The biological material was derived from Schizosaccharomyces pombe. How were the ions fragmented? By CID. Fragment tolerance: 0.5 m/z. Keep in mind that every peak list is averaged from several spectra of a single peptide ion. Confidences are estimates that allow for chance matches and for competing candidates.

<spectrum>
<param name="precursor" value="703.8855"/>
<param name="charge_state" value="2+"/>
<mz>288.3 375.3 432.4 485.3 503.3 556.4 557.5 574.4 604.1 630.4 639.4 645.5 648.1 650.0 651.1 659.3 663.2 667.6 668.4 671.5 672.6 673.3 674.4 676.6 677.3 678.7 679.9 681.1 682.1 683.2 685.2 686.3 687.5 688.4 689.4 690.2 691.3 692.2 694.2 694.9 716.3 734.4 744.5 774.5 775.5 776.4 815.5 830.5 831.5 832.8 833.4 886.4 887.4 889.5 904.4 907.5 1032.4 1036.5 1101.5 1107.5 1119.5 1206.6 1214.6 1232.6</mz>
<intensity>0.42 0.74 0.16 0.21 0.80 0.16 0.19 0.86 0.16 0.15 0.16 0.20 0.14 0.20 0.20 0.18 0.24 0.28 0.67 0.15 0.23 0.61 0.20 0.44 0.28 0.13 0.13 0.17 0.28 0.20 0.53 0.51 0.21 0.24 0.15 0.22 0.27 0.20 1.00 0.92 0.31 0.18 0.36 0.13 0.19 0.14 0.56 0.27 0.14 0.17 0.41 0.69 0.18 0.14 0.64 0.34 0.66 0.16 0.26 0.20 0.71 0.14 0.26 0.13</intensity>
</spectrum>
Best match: TVVAEYAVAQSLR (almost certain, 99%)
Formula: C62H103N17O20; Monoisotopic mass: 1405.7565 Da; Intensity explained: 57%; Bonds covered: 11 of 12; Species: Schizosaccharomyces pombe; Residues whose order the peaks leave open: T1-V2
Fragment annotation: {"y2": 288.3, "y3": 375.3, "y4-H2O": 485.3, "y4": 503.3, "y5-H2O": 556.4, "y5": 574.4, "y11²⁺": 604.1, "b6": 663.2, "y6": 673.3, "y6 13C": 674.4, "precursor-H2O²⁺": 694.9, "b7-H2O": 716.3, "b7": 734.4, "y7": 744.5, "b8-H2O": 815.5, "b8": 833.4, "b9-H2O": 886.4, "b9-H2O 13C": 887.4, "y8-H2O": 889.5, "b9": 904.4, "y8": 907.5, "b10": 1032.4, "y9": 1036.5, "b11-H2O": 1101.5, "y10": 1107.5, "b11": 1119.5, "y11": 1206.6, "b12-H2O": 1214.6, "b12": 1232.6}